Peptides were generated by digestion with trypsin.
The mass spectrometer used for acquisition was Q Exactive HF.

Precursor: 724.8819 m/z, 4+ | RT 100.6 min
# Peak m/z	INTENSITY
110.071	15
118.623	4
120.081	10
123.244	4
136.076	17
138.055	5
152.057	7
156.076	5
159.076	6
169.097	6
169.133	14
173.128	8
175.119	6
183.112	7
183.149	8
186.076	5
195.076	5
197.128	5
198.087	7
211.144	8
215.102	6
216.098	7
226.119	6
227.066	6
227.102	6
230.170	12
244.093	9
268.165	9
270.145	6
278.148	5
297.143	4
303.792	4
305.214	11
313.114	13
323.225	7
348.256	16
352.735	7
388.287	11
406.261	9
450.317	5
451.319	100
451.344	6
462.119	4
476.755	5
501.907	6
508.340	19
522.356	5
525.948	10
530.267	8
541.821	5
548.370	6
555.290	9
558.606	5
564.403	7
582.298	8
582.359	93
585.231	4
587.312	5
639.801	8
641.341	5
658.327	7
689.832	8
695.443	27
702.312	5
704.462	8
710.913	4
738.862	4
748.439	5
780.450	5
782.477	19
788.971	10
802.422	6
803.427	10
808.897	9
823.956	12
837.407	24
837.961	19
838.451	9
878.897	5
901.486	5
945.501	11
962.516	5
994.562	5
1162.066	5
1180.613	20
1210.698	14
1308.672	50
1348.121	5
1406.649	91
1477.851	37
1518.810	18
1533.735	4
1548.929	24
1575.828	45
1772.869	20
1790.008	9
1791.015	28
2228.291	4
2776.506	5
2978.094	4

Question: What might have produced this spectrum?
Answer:
1. [TMTpro]-RVS[Phospho]RS[Phospho]LDGAPIGVVDQSLMK[TMTpro] | 99%

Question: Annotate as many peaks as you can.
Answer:
- internal-AP, 169.097
- internal-PI-CO, 183.149
- internal-QS-H2O, 198.087
- internal-PI, 211.144
- internal-VD, 215.102
- internal-QS, 216.098
- internal-GAP, 226.119
- internal-DQ, 244.093
- internal-PIG, 268.165
- intact tag, 305.214
- y1, 451.319
- b5-H3PO4^2+, 476.755
- b10^3+, 501.907
- b12^3+, 558.606
- y2, 582.359
- b7^2+, 639.801
- y3, 695.443
- y4, 782.477
- b11^2+, 808.897
- b12^2+, 837.407
- b7-H3PO4, 1180.613
- b9-H3PO4, 1308.672
- b9, 1406.649
- b11-H3PO4, 1518.810
- b12-H3PO4, 1575.828
- b13, 1772.869

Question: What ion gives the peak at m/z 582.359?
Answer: m/z 582.359 is assigned as y2, that is, the last 2 residues (MK), charge 1+.

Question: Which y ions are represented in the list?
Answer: y1, y2, y3 and y4.

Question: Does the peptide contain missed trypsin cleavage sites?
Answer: Missed sites: 2, after R1 and R4.